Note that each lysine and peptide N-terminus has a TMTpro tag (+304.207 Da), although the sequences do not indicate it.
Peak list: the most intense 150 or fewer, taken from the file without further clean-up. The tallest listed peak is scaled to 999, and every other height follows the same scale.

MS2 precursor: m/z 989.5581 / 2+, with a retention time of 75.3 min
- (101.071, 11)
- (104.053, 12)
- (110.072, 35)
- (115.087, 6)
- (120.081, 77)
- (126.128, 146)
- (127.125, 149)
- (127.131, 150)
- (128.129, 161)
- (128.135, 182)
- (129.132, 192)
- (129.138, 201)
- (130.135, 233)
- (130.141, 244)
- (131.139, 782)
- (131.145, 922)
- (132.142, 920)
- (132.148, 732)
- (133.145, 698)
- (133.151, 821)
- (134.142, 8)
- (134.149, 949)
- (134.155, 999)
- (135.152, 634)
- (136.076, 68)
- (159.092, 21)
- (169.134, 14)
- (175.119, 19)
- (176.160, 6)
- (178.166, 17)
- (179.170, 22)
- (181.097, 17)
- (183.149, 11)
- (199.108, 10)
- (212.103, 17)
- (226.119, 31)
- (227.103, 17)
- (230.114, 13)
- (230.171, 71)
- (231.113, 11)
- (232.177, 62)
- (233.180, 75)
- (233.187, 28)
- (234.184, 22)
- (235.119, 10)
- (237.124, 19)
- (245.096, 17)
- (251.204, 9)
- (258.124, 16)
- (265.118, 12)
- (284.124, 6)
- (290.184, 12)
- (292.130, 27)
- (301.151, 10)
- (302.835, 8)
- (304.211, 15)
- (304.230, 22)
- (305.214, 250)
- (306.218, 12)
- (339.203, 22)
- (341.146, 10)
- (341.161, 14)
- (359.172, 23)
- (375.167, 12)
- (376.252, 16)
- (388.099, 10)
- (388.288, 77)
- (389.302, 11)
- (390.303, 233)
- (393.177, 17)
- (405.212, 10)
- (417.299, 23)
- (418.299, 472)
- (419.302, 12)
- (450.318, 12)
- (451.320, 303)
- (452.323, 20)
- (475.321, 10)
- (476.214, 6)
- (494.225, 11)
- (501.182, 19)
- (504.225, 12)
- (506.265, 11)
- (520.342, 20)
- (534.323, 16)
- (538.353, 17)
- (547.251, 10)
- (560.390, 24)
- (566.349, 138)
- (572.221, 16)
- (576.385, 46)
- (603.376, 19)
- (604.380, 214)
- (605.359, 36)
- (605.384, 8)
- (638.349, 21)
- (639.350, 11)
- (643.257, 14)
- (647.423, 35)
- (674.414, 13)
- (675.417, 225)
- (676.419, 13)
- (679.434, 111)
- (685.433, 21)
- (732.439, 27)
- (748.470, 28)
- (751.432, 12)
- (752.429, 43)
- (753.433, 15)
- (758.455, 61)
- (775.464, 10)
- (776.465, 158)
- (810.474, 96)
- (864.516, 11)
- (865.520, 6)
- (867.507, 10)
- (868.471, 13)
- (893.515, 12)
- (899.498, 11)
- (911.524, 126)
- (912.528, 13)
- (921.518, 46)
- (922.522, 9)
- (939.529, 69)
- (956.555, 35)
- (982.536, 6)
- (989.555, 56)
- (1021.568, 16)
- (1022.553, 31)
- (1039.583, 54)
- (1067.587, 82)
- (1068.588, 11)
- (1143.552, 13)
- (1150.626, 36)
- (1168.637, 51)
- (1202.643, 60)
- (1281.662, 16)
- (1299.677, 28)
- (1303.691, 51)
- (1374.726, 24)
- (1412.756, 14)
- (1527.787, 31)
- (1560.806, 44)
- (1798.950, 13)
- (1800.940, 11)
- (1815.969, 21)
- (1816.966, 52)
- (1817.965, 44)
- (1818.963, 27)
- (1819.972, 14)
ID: IWATYQTMLDK (near certain)
Elemental formula: C79[13C]14H146N16[15N]4O24S | Calculated monoisotopic mass: 1977.0891 Da | Mass error: +6.4 ppm | Cleavages seen: 10 of 10 | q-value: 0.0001 | Protein match: Collagen alpha-1(XVIII) chain (Col18a1, P39061) | Location: 1465-1475 | Precursor neutral mass: 1977.102 Da | Order not fixed by the main ion series: none
Peak assignments: 134.155 [reporter ion], 134.149 [reporter ion], 131.145 [reporter ion], 132.142 [reporter ion], 133.151 [reporter ion], 131.139 [reporter ion], 132.148 [reporter ion], 133.145 [reporter ion], 135.152 [reporter ion], 418.299 [b1+], 451.320 [y1+], 305.214 [whole tag], 130.141 [reporter ion], 390.303 [a1+], 130.135 [reporter ion], 675.417 [b3+], 604.380 [b2+], 129.138 [reporter ion], 129.132 [reporter ion], 128.135 [reporter ion], 128.129 [reporter ion], 776.465 [b4+], 127.131 [reporter ion], 127.125 [reporter ion], 126.128 [reporter ion], 566.349 [y2+], 911.524 [y5+], 679.434 [y3+], 810.474 [y4+], 1067.587 [b6+], 939.529 [b5+], 136.076 [Imm-Y], 758.455 [b4-H2O+], 1202.643 [y7+], 989.555 [p++], 1039.583 [y6+], 1168.637 [b7+], 1303.691 [y8+], 921.518 [b5-H2O+], 576.385 [a2+], 1560.806 [y10+], 1150.626 [b7-H2O+], 647.423 [a3+], 1022.553 [y6-NH3+], 1527.787 [b10+], 1299.677 [b8+], 748.470 [a4+], 292.130 [int(YQ)], 1374.726 [y9+], 359.172 [int(WAT)], 159.092 [Imm-W], 452.323 [y1+ isotope], 237.124 [int(TY-CO)], 212.103 [int(QT-H2O)], 393.177 [int(TYQ)], 1021.568 [y6-H2O+], 1281.662 [b8-H2O+], 258.124 [int(WA)], 1412.756 [b9+], 341.161 [int(WAT-H2O)], 912.528 [y5+ isotope], 230.114 [int(QT)], 676.419 [b3+ isotope], 375.167 [int(TYQ-H2O)], 893.515 [y5-H2O+], 265.118 [int(TY)], 306.218 [whole tag isotope], 104.053 [Imm-M], 419.302 [b1+ isotope], 494.225 [int(TYQT)], 1068.588 [b6+ isotope], 101.071 [Imm-Q], 922.522 [b5-H2O+ isotope], 605.384 [b2+ isotope], 134.142 [reporter ion]

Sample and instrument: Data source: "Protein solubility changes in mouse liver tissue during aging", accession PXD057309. The biological source of the sample is Mus musculus. The study examines how protein solubility changes in mouse liver with age, profiling soluble and insoluble (insolubilome) protein fractions. Liver tissue fractions from mice of different ages were TMT 18-plex labelled, pooled and fractionated, so each run holds all conditions. Sample details: run type: fraction series; material: liver; fraction: 15. enzyme=trypsin. Mass spectrometer Orbitrap Exploris 480, fragmentation HCD.